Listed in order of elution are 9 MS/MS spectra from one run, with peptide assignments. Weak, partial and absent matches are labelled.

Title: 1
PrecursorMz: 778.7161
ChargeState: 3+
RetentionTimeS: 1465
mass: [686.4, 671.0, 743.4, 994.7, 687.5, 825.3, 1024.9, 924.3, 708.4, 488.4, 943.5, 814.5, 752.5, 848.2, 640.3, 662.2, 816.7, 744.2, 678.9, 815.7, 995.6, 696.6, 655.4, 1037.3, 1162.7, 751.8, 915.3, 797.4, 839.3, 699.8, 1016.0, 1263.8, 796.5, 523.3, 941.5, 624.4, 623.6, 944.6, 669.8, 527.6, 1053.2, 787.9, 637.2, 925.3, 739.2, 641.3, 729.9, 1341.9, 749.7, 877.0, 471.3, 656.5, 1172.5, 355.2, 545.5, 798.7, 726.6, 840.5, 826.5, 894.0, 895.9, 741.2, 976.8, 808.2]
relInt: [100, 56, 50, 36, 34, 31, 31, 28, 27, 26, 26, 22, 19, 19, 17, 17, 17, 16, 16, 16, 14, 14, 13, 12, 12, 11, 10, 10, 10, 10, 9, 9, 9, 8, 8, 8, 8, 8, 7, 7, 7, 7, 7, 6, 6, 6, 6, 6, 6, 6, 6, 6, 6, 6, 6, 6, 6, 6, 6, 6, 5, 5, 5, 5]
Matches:
- TK[Carbamidomethyl]PQQPAGEPATQEQPTPESR | 0.50
- [Carbamidomethyl]-TKPQQPAGEPATQEQPTPESR | 0.20
Too few site-determining ions to place the modification firmly.
Assigned peaks (first sequence): y6 (686.4), y12++ (671.0), b9 (994.7), y6 isotope (687.5), b15++ (825.3), y19++ (1024.9), b17++ (924.3), y4 (488.4), y8 (943.5), y7 (814.5), y16++ (848.2), b5 (640.3), b9 isotope (995.6), b13++ (696.6), b19++ (1037.3), b11 (1162.7), y7-NH3 (797.4), b12 (1263.8), y7-H2O (796.5), b12-H2O++ (623.6), y8 isotope (944.6), b5 isotope (641.3), y4-NH3 (471.3), y10 (1172.5), y13-H2O++ (726.6)

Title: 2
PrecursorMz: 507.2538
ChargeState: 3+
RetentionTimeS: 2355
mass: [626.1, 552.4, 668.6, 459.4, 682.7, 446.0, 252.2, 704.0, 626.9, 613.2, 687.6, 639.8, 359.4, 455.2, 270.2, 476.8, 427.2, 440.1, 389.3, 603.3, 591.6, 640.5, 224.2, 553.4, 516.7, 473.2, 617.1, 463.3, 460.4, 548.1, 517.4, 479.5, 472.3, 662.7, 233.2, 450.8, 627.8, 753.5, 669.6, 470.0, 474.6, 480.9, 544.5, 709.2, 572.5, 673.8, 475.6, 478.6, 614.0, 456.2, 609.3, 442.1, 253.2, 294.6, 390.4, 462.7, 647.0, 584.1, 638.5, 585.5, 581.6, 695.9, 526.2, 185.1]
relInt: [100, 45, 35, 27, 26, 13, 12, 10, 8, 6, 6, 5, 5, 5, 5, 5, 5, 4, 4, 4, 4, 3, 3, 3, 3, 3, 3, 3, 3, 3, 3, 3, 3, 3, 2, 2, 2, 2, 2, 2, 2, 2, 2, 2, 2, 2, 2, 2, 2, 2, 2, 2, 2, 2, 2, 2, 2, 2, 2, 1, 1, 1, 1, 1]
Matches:
- [Formyl]-KLFADAEEEQRR | 0.75
- K[Formyl]LFADAEEEQRR | 0.10
Too few site-determining ions to place the modification firmly.
Assigned peaks (first sequence): y10++ (626.1), y9++ (552.4), y3 or y7++ (459.4), y11++ (682.7), b2-H2O (252.2), b2 (270.2), a3 (389.3), b5 (603.3), y8++ (516.7)

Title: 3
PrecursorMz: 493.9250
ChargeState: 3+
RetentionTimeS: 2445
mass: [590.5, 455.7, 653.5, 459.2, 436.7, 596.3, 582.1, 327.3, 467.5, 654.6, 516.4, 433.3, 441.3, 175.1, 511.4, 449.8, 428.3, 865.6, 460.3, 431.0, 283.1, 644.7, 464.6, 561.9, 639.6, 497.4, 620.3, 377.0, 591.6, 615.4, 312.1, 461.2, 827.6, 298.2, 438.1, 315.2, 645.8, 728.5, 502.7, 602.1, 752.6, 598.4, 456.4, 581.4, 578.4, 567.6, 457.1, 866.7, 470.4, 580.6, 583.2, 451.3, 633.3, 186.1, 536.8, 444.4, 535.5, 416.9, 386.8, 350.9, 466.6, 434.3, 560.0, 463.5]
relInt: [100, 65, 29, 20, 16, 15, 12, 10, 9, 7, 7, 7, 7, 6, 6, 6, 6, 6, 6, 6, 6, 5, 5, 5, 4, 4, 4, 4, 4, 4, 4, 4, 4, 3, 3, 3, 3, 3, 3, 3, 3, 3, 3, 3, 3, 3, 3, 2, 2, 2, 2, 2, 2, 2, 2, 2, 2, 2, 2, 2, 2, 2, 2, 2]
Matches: none found

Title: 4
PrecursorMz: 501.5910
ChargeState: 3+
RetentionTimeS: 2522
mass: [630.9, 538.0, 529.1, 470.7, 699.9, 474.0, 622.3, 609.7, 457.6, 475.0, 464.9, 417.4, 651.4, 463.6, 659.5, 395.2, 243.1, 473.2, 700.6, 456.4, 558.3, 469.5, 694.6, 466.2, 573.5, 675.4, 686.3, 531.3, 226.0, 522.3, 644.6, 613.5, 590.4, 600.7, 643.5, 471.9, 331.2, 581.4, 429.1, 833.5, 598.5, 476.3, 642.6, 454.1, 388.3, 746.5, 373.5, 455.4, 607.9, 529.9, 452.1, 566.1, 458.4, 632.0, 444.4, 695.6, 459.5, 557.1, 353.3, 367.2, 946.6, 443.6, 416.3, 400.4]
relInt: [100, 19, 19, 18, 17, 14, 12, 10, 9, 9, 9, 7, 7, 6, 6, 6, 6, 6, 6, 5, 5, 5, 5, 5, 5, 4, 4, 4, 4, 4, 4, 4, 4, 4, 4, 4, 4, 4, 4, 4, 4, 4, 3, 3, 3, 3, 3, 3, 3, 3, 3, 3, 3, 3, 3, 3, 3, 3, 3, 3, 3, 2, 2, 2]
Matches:
- NQWQLSADD[Carbamidomethyl]LKK | 0.35
- NQWQLSAD[Carbamidomethyl]DLKK | 0.30
- NQWQLSADDLK[Carbamidomethyl]K | 0.05
Too few site-determining ions to place the modification firmly.
Assigned peaks (first sequence): y10++ (630.9), y9++ (538.0), y8++ (474.0), y10-H2O++ or y10-NH3++ (622.3), y8-H2O++ (464.9), b2 (243.1), y5 (675.4), b3 (429.1), y7 (833.5), y3 (388.3), y6 (746.5), y8 (946.6)

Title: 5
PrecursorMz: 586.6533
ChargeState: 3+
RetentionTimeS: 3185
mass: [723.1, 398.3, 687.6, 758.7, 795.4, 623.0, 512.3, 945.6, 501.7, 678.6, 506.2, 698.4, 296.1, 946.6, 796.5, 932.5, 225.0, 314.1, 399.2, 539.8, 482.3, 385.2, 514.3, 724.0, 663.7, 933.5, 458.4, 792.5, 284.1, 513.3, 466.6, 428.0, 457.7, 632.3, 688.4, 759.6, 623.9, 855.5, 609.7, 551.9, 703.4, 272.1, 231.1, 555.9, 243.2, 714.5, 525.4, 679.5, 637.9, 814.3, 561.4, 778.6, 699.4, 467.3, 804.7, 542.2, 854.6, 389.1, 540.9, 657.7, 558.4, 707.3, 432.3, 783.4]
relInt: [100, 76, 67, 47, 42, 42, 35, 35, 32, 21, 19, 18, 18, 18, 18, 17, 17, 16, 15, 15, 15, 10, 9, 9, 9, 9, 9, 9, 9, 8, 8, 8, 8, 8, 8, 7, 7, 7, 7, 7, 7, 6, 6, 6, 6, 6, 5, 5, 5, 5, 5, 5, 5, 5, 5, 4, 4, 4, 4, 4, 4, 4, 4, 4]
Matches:
- [Formyl]-ITAAEALKHPWISHR | 0.80
- IT[Formyl]AAEALKHPWISHR | 0.05
Too few site-determining ions to place the modification firmly.
Assigned peaks (first sequence): y12++ (723.1), y6++ (398.3), y11++ (687.6), y13++ (758.7), y6 (795.4), y10++ (623.0), y4 (512.3), b9-H2O (945.6), y11-H2O++ (678.6), y13+++ (506.2), y5 or b7 (698.4), b3-H2O (296.1), b9-H2O isotope (946.6), y6 isotope (796.5), y7 (932.5), b3 (314.1), y3 (399.2), y14+++ (539.8), b9++ or y12+++ (482.3), b4 (385.2), b5 (514.3), y7 isotope (933.5), b14++ (792.5), y4 isotope (513.3), y7++ (466.6), b2 (243.2)

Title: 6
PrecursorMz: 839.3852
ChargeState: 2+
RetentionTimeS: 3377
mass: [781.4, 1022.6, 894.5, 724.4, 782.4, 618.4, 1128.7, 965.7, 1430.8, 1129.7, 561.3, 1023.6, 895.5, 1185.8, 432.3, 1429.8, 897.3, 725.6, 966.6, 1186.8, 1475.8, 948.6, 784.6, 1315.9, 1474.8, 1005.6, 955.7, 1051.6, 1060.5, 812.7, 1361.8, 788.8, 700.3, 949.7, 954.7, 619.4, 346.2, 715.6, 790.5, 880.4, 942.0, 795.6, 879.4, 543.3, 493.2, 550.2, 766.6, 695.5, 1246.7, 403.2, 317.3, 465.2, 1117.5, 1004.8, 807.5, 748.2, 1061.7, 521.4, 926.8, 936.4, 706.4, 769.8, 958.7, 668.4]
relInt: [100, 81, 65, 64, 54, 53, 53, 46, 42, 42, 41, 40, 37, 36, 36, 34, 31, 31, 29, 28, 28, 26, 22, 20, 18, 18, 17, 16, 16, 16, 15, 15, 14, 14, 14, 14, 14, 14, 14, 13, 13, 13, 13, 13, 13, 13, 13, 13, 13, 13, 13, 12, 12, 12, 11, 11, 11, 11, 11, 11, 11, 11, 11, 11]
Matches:
- FTDEYQLYE[Carbamidomethyl]DIGK | 0.65
Assigned peaks: y6 (781.4), y8 (1022.6), y7 (894.5), y6 isotope (782.4), y5 (618.4), y8 isotope (1023.6), y7 isotope (895.5), y9 (1185.8), y4 (432.3), y11 (1429.8), y9 isotope (1186.8), b11 (1474.8), y8-NH3 (1005.6), b8 (1060.5), b10 (1361.8), y5 isotope (619.4), b3-H2O (346.2), y11++ (715.6), b7-NH3 (880.4), b7-H2O (879.4), b4 (493.2), b9 (1246.7), y3 (317.3), a4 (465.2), b8 isotope (1061.7)

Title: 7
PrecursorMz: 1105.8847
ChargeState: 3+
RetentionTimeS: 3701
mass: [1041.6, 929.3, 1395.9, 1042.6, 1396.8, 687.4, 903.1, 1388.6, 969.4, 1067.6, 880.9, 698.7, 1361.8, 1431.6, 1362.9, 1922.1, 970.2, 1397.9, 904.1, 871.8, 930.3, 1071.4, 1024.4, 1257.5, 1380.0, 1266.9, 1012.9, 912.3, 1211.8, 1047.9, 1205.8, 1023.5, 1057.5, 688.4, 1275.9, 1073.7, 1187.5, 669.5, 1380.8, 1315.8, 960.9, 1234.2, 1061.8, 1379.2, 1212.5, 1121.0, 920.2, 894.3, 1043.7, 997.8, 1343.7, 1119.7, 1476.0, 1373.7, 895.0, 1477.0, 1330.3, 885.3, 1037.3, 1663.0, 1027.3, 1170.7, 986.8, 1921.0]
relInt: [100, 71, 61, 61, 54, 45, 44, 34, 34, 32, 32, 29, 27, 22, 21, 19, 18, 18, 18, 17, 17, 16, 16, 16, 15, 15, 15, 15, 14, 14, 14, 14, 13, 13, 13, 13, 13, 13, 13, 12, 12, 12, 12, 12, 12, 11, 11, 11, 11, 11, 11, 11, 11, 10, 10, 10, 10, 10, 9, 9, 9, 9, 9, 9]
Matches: no peptide assigned

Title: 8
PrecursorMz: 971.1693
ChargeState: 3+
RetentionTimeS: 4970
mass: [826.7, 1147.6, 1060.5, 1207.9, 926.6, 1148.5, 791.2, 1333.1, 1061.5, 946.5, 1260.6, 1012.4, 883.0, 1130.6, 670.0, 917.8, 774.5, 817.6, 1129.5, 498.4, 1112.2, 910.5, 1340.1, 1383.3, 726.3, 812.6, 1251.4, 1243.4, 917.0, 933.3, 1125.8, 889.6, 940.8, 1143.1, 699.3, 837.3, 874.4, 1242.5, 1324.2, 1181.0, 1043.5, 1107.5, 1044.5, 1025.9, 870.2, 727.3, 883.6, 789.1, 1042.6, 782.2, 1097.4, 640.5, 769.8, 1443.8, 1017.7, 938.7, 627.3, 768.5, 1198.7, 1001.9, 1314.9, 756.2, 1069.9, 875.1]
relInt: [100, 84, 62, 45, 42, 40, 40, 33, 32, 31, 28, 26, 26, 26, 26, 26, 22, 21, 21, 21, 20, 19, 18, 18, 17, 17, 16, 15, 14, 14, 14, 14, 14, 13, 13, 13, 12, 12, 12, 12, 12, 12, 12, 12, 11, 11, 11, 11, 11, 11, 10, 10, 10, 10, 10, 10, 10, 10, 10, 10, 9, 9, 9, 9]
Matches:
- [Formyl]-KQEIIKVTEQLIEAISNGDFESYTK | 0.75
Assigned peaks: b14++ (826.7), y10 (1147.6), y9 (1060.5), b21++ (1207.9), b16++ (926.6), y10 isotope (1148.5), b13++ (791.2), b23++ (1333.1), y9 isotope (1061.5), y8 (946.5), y11 (1260.6), b18++ (1012.4), y10-NH3 (1130.6), b11++ (670.0), y6 (774.5), b14-H2O++ (817.6), y10-H2O (1129.5), y4 (498.4), b24++ (1383.3), b22++ (1251.4), y7 (889.6), b20++ (1143.1), y9-NH3 (1043.5), b13-H2O++ (782.2), b5 (640.5), y5 (627.3), b6 (768.5), b21-H2O++ (1198.7), b19++ (1069.9)

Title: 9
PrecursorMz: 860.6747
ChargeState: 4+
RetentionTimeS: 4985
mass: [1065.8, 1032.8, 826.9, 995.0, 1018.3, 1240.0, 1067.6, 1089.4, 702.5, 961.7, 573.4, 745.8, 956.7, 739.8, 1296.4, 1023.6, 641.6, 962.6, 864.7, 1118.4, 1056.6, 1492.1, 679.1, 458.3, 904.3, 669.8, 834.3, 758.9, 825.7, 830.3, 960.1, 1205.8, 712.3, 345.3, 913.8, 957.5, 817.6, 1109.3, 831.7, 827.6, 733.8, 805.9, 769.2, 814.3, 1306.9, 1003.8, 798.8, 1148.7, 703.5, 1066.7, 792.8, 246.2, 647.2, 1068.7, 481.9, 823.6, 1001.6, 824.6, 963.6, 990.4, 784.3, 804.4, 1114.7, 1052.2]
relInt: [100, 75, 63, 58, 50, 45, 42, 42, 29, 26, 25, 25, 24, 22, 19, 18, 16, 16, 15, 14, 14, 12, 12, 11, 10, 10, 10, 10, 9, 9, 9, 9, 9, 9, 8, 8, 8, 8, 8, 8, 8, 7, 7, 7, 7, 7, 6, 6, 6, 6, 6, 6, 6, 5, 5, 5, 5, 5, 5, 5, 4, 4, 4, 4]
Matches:
- [Formyl]-LHDSISEEGHHYLIFDLVTGGELFEDIVAR | 0.65
- LHDSIS[Formyl]EEGHHYLIFDLVTGGELFEDIVAR | 0.10
- LHDS[Formyl]ISEEGHHYLIFDLVTGGELFEDIVAR | 0.10
Too few site-determining ions to place the modification firmly.
Assigned peaks (first sequence): b28+++ (1065.8), b27+++ (1032.8), b22+++ (826.9), b26+++ (995.0), b17++ (1018.3), b22++ (1240.0), b18++ (1067.6), b29+++ (1089.4), y6 (702.5), b16++ (961.7), y5 (573.4), b19+++ (745.8), b25+++ (956.7), b23++ (1296.4), b16+++ (641.6), b23+++ (864.7), b19++ (1118.4), b26++ (1492.1), b17+++ (679.1), y4 (458.3), b15++ (904.3), b14++ (830.3), y11 (1205.8), b18+++ (712.3), y3 (345.3), b24+++ (913.8), y15++ (817.6), b19-H2O++ (1109.3), y10 (1148.7), y2 (246.2), y8++ (481.9)

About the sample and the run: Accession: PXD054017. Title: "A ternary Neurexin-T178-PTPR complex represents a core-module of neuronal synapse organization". Species listed for the study: Mus musculus and Rattus norvegicus. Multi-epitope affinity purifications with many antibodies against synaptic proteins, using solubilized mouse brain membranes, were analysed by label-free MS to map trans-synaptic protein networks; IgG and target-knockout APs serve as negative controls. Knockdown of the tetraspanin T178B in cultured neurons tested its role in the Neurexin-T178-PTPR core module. Brain or neuron membrane fractions solubilized in CL-91, affinity-purified, run briefly on SDS-PAGE, lanes cut in two sections, in-gel trypsin digest; nanoLC C18, acetic acid/acetonitrile gradient, Orbitrap Elite (CID top10) or Q Exactive HF-X (HCD top25), positive mode. Conditions of this sample: material: brain membrane fraction; treatment: affinity purification with anti-RTN4R; method: Orbitrap Elite, CID top10. Proteins were proteolysed with trypsin. Expect fragment mass errors of up to 0.5 m/z.